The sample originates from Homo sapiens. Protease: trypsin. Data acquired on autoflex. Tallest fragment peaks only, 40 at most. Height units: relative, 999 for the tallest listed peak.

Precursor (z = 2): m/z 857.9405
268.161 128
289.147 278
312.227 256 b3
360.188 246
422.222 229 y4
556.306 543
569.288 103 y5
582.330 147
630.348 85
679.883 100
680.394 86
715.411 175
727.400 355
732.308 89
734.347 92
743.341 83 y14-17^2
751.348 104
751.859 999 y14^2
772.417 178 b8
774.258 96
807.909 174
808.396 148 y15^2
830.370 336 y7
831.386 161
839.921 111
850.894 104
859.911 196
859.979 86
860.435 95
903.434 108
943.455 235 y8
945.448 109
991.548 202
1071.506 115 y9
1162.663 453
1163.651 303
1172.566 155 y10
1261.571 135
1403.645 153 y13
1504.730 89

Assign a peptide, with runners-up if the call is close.
VIVGSSTQLC[Carbamidomethyl]TFSSTK
P(correct): 99%

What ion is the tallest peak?
The peak at m/z 751.859 comes from y14^2, that is, the last 14 residues (VGSSTQLCTFSSTK), charge 2+.

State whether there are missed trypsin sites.
Zero missed sites.

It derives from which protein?
Solute carrier family 25 member 35 (SLC25A35, Q3KQZ1), residues 176 to 191.

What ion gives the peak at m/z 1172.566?
Peak m/z 1172.566 -> y10: the last 10 residues (TQLCTFSSTK), charge 1+.